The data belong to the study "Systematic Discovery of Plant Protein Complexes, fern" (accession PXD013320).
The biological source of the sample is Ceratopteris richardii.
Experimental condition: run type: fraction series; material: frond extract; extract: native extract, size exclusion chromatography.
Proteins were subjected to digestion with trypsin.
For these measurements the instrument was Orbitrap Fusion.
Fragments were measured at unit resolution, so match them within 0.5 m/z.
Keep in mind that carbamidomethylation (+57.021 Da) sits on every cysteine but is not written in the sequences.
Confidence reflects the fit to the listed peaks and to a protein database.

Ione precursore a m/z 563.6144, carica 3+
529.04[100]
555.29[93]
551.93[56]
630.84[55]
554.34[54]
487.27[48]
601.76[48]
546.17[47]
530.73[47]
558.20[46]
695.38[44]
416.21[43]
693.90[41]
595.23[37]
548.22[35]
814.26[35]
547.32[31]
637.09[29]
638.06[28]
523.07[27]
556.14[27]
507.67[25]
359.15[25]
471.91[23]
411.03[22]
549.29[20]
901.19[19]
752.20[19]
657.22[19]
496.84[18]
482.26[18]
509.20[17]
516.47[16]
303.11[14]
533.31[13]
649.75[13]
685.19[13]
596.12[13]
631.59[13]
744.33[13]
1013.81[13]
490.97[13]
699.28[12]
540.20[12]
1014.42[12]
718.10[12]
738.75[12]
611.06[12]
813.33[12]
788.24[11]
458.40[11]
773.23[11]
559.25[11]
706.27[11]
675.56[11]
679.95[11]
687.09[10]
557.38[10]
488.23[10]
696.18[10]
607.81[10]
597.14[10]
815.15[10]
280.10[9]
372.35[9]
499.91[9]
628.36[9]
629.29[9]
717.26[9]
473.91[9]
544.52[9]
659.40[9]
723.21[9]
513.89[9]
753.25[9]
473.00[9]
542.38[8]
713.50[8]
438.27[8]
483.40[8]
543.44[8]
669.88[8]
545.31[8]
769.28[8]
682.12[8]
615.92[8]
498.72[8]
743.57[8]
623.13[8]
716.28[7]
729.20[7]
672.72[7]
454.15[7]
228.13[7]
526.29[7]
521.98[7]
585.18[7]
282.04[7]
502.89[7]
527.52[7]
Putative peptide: EAVEAEGGAMSVAALQR
Match confidence: 0.99
PTMs: none; Formula: C69H117N21O26S; Theoretical neutral mass: 1687.8199 Da; Mass error: +0.8 ppm; Cleavages seen: 12 of 16; From protein: Uncharacterized protein (KP509_21G072300, A0A8T2SBT5)
Fragment matches: 282.04 b_3-H2O, 303.11 y_2, 372.35 b_8 2+, 416.21 y_3, 438.27 y_8 2+, 473.91 y_9 2+, 487.27 y_4, 488.23 y_4 M+1, 530.73 y_11 2+, 558.20 y_5, 559.25 y_5 M+1, 595.23 y_12 2+, 601.76 b_13 2+, 630.84 y_13 2+, 657.22 y_6, 693.90 b_15 2+, 695.38 y_14 2+, 744.33 y_7, 814.26 b_9, 815.15 b_9 M+1